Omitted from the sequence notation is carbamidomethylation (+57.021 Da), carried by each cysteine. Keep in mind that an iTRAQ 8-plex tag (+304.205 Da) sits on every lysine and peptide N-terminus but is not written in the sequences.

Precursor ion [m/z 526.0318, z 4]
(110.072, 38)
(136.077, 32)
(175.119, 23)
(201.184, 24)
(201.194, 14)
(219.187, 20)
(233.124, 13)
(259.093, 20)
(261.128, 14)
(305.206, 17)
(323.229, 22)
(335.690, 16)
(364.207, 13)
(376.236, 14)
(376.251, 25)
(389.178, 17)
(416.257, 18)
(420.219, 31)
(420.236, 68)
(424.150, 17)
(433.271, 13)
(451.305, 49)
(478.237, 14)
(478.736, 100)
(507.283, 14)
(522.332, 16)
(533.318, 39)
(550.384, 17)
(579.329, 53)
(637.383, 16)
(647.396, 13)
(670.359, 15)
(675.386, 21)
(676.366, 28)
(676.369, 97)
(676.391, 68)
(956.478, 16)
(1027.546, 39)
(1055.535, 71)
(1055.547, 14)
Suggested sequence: DIHGNDVVTGIPYQIR
Certainty: 0.99
Lower-ranked matches: none
Modified residues: only the fixed ones | Error: -13.8 ppm | Share of listed intensity explained: 46% | Bonds covered: 10 of 15 | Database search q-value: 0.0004 | Order not fixed by the main ion series: N5-D6, V8-I11, Q14-I15
Interpreted peaks: 175.119 is y1, 416.257 is y3, 579.329 is y4, 676.369 is y5, 420.236 is b1, 533.318 is b2, 335.690 is b3++, 364.207 is b4++, 956.478 is b6, 478.736 is b6++, 1055.547 is b7, 389.178 is int(PYQ), 110.072 is H immonium, 136.077 is Y immonium

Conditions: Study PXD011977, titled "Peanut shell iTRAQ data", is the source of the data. The sample material stems from Arachis hypogaea. The sample: run type: fraction series; material: shell; extract: high-pH reversed-phase peptide fraction; itraq channels: mixed treatment conditions. Enzyme used for proteolysis: trypsin. Mass spectrometer used: TripleTOF 5600.